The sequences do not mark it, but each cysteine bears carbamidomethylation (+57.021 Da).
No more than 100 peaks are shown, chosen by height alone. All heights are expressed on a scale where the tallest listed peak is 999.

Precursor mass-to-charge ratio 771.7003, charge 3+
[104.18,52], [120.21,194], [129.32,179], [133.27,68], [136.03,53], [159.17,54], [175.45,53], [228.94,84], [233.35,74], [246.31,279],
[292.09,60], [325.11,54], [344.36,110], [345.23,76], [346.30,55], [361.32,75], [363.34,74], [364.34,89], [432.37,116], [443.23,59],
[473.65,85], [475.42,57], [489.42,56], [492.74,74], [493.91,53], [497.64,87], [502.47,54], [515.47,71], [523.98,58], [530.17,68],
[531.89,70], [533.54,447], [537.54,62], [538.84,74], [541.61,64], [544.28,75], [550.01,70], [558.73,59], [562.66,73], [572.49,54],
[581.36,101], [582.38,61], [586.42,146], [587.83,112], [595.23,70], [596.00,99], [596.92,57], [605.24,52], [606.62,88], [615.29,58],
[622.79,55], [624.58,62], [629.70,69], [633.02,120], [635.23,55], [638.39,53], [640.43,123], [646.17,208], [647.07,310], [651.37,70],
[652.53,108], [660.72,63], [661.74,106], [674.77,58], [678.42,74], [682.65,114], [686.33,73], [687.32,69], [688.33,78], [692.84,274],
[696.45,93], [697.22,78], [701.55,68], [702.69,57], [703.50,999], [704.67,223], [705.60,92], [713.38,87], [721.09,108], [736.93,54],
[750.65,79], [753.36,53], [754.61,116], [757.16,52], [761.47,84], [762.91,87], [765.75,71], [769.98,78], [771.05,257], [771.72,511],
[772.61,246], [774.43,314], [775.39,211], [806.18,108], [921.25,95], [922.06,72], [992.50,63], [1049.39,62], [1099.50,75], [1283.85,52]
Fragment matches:
246.31 y2 +AR
361.32 y3 +D
432.37 y4 +A
533.54 y5 +T
703.50 y7 +GL
774.43 y8 +A
586.42 b5
701.55 b6 +D
696.45 b12 2+
344.36 y3-NH3
104.18 imm M
120.21 imm F
704.67 y7 M+1
Candidates, best first:
#1 KICALDDNVCMAFAGLTADAR selected as M+1 | 0.90
Mods: only the fixed ones | Theoretical neutral mass: 2311.0759 Da | Share of listed intensity explained: 28% | Source protein: Proteasome subunit alpha type-7 (Psma7, Q9Z2U0) | Taxon: Mus musculus | Neutral mass: 2312.079 Da (M+1 peak) | Residues the ladder does not order: K1-L5, D7-A12, G15-L16, A20-R21

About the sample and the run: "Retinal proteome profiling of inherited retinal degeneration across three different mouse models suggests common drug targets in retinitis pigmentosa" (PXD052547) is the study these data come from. organism=Mus musculus. Experimental condition: material: retina; genotype: RhoP23H/WT heterozygous; health: retinitis pigmentosa model (autosomal dominant). Digestion of the proteins employed trypsin. Setup: Orbitrap Fusion Lumos, HCD. Fragments were measured at unit resolution, so match them within 0.5 m/z.